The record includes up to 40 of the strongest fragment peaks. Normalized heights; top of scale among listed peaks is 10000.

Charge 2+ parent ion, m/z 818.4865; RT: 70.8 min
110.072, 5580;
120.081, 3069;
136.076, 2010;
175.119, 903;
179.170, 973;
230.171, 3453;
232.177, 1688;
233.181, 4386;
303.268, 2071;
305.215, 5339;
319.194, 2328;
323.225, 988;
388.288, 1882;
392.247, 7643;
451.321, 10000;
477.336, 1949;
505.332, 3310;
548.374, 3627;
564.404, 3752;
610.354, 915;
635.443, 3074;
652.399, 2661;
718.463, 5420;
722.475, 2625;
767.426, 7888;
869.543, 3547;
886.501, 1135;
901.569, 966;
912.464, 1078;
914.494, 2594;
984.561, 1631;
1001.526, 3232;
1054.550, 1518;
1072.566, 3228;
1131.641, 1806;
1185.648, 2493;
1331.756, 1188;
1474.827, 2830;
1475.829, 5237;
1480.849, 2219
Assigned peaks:
451.321  y1
564.404  y2
635.443  y3
722.475  y4
869.543  y5
984.561  y6
1131.641  y7
392.247  b1
505.332  b2
652.399  b3
767.426  b4
914.494  b5
1001.526  b6
1072.566  b7
1185.648  b8
1054.550  b7-H2O
477.336  a2
886.501  a5
120.081  imm(F)
305.215  tag ion
ID: [TMTpro]-SIFDFSALK[TMTpro], 99%
Elemental formula: C65[13C]14H124N12[15N]4O20; Monoisotopic mass: 1634.9529 Da; Error: +3.4 ppm; Explained intensity: 59%; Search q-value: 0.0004; Source protein: Phosphoglucomutase-1 (PGM1, P36871); Residues: 201-209; Protein's organism: Homo sapiens; Neutral mass: 1634.958 Da; Order taken from the database: none

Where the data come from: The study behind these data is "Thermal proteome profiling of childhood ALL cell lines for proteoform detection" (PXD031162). The sample was obtained from Homo sapiens. Sample details: material: cells; health: childhood B cell precursor acute lymphoblastic leukemia; extract: soluble protein after heat treatment; fraction: 55. Protease for the digest: trypsin. The instrument in this experiment was Q Exactive HF; ions were fragmented by HCD.